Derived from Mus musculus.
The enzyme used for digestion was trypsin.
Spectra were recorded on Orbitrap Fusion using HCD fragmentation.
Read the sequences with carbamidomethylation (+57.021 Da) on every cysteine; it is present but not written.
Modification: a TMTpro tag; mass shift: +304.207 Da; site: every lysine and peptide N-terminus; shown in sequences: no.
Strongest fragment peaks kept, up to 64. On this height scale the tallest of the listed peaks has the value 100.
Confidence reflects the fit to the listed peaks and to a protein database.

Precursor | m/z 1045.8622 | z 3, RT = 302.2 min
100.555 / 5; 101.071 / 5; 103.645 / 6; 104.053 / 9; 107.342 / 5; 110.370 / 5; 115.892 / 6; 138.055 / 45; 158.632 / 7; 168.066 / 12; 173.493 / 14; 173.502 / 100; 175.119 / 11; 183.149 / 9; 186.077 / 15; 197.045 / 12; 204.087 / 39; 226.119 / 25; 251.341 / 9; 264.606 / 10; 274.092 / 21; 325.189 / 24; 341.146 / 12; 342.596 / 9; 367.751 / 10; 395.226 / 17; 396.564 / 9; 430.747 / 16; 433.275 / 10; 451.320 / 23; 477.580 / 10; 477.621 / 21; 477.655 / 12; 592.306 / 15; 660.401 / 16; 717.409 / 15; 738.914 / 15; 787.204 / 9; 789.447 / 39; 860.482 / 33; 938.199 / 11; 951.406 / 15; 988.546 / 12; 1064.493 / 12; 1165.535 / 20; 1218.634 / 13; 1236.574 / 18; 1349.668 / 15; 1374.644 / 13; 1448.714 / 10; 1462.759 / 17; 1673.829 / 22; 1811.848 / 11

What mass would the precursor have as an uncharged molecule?
3134.565 Da, obtained as 3 × (m/z − 1.00728).

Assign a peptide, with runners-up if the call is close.
QVQEAQETLMPQVLATLEDDSQTTR - 99%

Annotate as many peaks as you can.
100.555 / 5 [?]; 101.071 / 5 [Q immonium]; 103.645 / 6 [?]; 104.053 / 9 [M immonium]; 107.342 / 5 [?]; 110.370 / 5 [?]; 115.892 / 6 [?]; 138.055 / 45 [?]; 158.632 / 7 [?]; 168.066 / 12 [?]; 173.493 / 14 [?]; 173.502 / 100 [?]; 175.119 / 11 [y1]; 183.149 / 9 [?]; 186.077 / 15 [?]; 197.045 / 12 [?]; 204.087 / 39 [?]; 226.119 / 25 [?]; 251.341 / 9 [?]; 264.606 / 10 [?]; 274.092 / 21 [?]; 325.189 / 24 [int. PQV]; 341.146 / 12 [?]; 342.596 / 9 [?]; 367.751 / 10 [?]; 395.226 / 17 [?]; 396.564 / 9 [?]; 430.747 / 16 [?]; 433.275 / 10 [b1]; 451.320 / 23 [?]; 477.580 / 10 [?]; 477.621 / 21 [?]; 477.655 / 12 [?]; 592.306 / 15 [y5]; 660.401 / 16 [b3]; 717.409 / 15 [?]; 738.914 / 15 [?]; 787.204 / 9 [?]; 789.447 / 39 [b4]; 860.482 / 33 [b5]; 938.199 / 11 [?]; 951.406 / 15 [y8]; 988.546 / 12 [b6]; 1064.493 / 12 [y9]; 1165.535 / 20 [y10]; 1218.634 / 13 [b8]; 1236.574 / 18 [y11]; 1349.668 / 15 [y12]; 1374.644 / 13 [?]; 1448.714 / 10 [y13]; 1462.759 / 17 [b10]; 1673.829 / 22 [y15]; 1811.848 / 11 [?]

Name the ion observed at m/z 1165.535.
m/z 1165.535 is identified as y10, representing the last 10 residues (TLEDDSQTTR), charge 1+.

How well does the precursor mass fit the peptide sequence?
Calculated m/z: 1045.8648; error: -2.5 ppm.

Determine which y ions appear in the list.
y1, y5, y8, y9, y10, y11, y12, y13 and y15.

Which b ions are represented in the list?
b1, b3, b4, b5, b6, b8 and b10.